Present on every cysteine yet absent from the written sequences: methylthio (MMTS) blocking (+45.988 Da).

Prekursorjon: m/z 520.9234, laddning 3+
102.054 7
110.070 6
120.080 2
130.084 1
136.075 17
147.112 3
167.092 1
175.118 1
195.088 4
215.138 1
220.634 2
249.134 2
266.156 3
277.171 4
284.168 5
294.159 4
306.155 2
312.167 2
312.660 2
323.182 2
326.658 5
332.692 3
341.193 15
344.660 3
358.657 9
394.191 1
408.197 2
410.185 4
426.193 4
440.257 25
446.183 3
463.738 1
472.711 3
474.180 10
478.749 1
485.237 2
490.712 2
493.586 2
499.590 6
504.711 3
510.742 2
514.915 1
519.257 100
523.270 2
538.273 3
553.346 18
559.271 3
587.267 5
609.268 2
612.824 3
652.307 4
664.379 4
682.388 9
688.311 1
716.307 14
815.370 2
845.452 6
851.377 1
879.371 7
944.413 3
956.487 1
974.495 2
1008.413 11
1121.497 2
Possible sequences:
1. (+26)-M(ox)YHIEYEIVGHK (confidence 85%)
Modifications: an acetaldehyde adduct on the N-terminus and oxidation on M1
Monoisotopic mass: 1559.7443 Da
Matched intensity: 60%
Bonds covered: 10 of 11
Source protein: SnoaL-like domain-containing protein (HPBE_LOCUS351, A0A183F2I9)
Protein positions: 140-151
Taxon: Heligmosomoides polygyrus
Stretches of unproven order: M1-Y2
Labelled peaks: 147.112 [y1+] | 284.168 [y2+] | 341.193 [y3+] | 440.257 [y4+] | 220.634 [y4++] | 553.346 [y5+] | 682.388 [y6+] | 845.452 [y7+] | 974.495 [y8+] | 612.824 [y10++] | 474.180 [b3+] | 587.267 [b4+] | 716.307 [b5+] | 358.657 [b5++] | 879.371 [b6+] | 1008.413 [b7+] | 504.711 [b7++] | 1121.497 [b8+] | 323.182 [y3-H2O+] | 664.379 [y6-H2O+] | 332.692 [y6-H2O++] | 956.487 [y8-H2O+] | 478.749 [y8-H2O++] | 410.185 [b3-CH4SO+] | 652.307 [b5-CH4SO+] | 815.370 [b6-CH4SO+] | 944.413 [b7-CH4SO+] | 446.183 [a3+] | 559.271 [a4+] | 688.311 [a5+] | 851.377 [a6+] | 499.590 [parent-CH4SO+++] | 514.915 [parent-H2O+++] | 167.092 [int(GH-CO)] | 195.088 [int(GH)] | 294.159 [int(VGH)] | 102.054 [imm. E] | 110.070 [imm. H] | 136.075 [imm. Y]

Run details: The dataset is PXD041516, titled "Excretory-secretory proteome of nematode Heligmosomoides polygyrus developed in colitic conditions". Material from Heligmosomoides polygyrus bakeri was analysed. Sample details: material: excretory-secretory products; time: L4 stage (6 days post infection). Digestion of the proteins employed trypsin. The measurements were made on LTQ Orbitrap Elite.